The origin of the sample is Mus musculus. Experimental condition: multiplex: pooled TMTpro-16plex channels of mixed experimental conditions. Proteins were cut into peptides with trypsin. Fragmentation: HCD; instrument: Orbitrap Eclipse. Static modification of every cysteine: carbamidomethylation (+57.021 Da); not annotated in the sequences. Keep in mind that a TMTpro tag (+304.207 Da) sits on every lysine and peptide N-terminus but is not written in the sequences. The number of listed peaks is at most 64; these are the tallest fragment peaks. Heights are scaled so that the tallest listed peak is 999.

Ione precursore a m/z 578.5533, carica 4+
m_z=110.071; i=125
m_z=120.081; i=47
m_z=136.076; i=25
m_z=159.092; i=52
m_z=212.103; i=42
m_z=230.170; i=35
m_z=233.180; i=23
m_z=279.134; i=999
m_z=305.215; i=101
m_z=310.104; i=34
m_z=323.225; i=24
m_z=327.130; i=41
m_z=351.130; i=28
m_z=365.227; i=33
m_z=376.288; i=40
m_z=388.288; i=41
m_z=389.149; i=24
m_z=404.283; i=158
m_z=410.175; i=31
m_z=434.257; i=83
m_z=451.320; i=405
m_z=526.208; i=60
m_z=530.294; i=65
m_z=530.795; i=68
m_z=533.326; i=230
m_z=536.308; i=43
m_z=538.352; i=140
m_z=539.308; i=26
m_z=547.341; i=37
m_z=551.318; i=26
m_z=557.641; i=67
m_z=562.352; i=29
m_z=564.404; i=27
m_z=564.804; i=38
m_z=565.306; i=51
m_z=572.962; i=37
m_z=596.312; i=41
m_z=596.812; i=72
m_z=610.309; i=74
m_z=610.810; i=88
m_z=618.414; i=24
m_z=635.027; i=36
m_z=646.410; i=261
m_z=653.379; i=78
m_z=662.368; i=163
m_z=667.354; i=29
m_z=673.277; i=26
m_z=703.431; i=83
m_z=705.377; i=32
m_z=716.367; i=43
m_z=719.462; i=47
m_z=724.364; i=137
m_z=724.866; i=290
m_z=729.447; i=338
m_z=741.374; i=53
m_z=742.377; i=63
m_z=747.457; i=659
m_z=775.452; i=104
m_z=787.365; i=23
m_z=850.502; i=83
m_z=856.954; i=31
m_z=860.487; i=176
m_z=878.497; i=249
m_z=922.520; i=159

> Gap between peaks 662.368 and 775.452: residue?
Subtraction gives 113.084, which matches the residue mass of leucine or isoleucine (L/I) (113.084).

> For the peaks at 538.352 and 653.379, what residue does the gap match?
Peak-to-peak difference 115.027; matches aspartate (D), residue mass 115.027.

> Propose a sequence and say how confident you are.
EIDLFHCIDPNDSK
Confidence in the match: high

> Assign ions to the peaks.
110.071 is immonium H, 120.081 is immonium F, 305.215 is intact tag, 327.130 is DPN internal, 389.149 is CID internal, 434.257 is b(1), 451.320 is y(1), 526.208 is HCID internal, 530.294 is b(6)^2, 530.795 is b(6)^2 13C, 538.352 is y(2), 547.341 is b(2), 610.309 is b(7)^2, 610.810 is b(7)^2 13C, 653.379 is y(3), 662.368 is b(3), 724.364 is b(9)^2, 747.457 is a(4), 775.452 is b(4), 922.520 is b(5)

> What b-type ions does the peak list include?
b1, b2, b3, b4, b5, b6, b7 and b9.